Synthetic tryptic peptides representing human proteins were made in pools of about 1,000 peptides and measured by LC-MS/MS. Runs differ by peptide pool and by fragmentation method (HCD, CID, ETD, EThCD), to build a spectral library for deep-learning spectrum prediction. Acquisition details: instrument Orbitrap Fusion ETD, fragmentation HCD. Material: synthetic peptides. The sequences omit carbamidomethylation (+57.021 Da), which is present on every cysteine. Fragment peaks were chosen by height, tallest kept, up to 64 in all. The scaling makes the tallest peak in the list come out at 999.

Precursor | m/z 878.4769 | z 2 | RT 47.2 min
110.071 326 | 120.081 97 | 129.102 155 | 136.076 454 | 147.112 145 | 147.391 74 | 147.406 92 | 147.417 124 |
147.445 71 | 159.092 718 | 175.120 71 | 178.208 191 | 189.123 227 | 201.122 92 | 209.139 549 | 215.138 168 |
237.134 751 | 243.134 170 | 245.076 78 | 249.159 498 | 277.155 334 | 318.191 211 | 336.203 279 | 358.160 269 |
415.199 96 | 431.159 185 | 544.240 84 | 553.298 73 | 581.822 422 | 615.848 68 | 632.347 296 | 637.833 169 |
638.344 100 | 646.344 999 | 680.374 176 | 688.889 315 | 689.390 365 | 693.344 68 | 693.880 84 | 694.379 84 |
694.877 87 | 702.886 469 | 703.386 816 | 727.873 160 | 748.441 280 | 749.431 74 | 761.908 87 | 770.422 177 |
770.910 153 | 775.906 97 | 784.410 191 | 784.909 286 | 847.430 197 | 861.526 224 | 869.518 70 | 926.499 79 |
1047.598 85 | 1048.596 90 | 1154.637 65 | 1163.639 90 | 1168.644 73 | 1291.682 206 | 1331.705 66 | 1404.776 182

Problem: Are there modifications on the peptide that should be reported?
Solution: No, none to report.

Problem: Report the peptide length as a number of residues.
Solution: A total of 15 residues.

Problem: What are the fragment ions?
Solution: 110.071: imm(H), 136.076: imm(Y), 159.092: imm(W), 189.123: y2, 209.139: a2, 215.138: EL-28 internal, 237.134: b2, 243.134: EL internal, 245.076: DE internal, 249.159: LY-28 internal, 277.155: LY internal, 318.191: b3-18, 336.203: b3, 358.160: DEL internal, 415.199: LWD internal, 431.159: WDE internal, 544.240: LWDE internal, 581.822: b10^2, 637.833: b11-17^2, 638.344: b11-17^2 isotope, 646.344: b11^2, 693.880: b12-18^2, 694.379: b12-17^2, 694.877: b12-17^2 isotope, 702.886: b12^2, 748.441: b7, 775.906: b13-17^2, 784.410: b13^2, 784.909: b13^2 isotope, 861.526: b8, 1047.598: b9, 1048.596: b9 isotope, 1291.682: b11, 1404.776: b12

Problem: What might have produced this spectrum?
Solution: HVVKNGLLWDELYIG - high